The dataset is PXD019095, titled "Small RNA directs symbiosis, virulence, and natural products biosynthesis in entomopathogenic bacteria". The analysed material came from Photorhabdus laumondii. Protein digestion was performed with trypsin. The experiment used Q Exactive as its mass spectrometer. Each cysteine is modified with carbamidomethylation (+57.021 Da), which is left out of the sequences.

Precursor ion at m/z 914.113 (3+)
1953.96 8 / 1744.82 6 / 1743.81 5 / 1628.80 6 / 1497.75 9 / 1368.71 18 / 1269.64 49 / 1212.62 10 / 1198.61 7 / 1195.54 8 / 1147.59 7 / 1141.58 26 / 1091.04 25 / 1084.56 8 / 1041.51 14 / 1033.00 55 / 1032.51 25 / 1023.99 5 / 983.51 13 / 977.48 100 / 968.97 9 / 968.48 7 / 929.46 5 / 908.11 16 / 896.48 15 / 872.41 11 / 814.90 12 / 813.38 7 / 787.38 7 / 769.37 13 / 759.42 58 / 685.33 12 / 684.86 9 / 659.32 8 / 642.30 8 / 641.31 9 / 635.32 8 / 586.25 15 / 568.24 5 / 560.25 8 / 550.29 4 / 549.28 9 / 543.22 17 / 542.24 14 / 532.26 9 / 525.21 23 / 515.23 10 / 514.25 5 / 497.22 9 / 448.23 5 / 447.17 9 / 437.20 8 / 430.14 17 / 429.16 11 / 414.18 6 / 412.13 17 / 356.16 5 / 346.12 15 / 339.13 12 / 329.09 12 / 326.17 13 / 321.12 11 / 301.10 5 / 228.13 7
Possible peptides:
* QGCTIVQPLDMEVGAGTSHPITCLR (prob. 99%)
Monoisotopic mass: 2739.3142 Da
Share of listed intensity explained: 84%
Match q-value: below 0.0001
Protein: Glycine--tRNA ligase alpha subunit (glyQ, Q7N9M7)
Location: 23-47
Organism: Photorhabdus laumondii
Explained peaks: 228.13 int VQ; 326.17 int PLD; 329.09 b3-NH3; 346.12 b3; 429.16 b4-H2O; 430.14 b4-NH3; 447.17 b4; 448.23 y3; 532.26 y4-NH3; 542.24 b5-H2O; 543.22 b5-NH3; 549.28 y4; 550.29 y4 isotope; 560.25 b5; 586.25 int PLDME; 635.32 y12^2; 641.31 b6-H2O; 642.30 b6-NH3; 659.32 b6; 684.86 y13^2; 685.33 int PLDMEV; 759.42 y6; 769.37 b7-H2O; 787.38 b7; 814.90 y15^2; 872.41 y16^2; 896.48 y7; 908.11 prec-H2O^3; 968.48 y18-H2O^2; 968.97 y18-NH3^2; 977.48 y18^2; 983.51 y8; 1032.51 y19-H2O^2; 1033.00 y19-NH3^2; 1041.51 y19^2; 1084.56 y9; 1091.04 y20^2; 1141.58 y10; 1147.59 y21^2; 1212.62 y11; 1269.64 y12; 1368.71 y13; 1497.75 y14; 1628.80 y15; 1743.81 y16; 1744.82 y16 isotope; 1953.96 y18